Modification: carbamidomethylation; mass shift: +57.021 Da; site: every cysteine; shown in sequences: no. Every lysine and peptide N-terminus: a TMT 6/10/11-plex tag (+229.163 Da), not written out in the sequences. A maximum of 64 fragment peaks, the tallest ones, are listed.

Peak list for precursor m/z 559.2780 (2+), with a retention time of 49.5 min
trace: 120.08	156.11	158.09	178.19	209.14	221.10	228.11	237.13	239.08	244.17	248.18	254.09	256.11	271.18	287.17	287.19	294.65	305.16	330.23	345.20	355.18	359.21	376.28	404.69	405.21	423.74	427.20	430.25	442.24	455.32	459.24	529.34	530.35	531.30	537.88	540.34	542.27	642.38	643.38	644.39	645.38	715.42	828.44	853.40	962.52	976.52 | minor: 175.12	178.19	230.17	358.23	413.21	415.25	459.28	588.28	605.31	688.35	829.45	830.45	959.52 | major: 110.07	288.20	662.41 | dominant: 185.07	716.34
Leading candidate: DNEQHVF
Est. probability: 80%
Competing matches: none in contention
Measured neutral mass: 1116.541 Da
Peak annotations: 110.07 (imm H) | 120.08 (imm F) | 230.17 (intact tag) | 345.20 (b1) | 427.20 (b5²⁺) | 459.24 (b2) | 588.28 (b3) | 688.35 (a4) | 716.34 (b4) | 853.40 (b5)

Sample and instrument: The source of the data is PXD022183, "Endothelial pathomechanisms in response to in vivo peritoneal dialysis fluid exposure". Species of origin: Homo sapiens. Proteolysis: trypsin. Tandem mass spectra were obtained on Q Exactive by means of HCD fragmentation.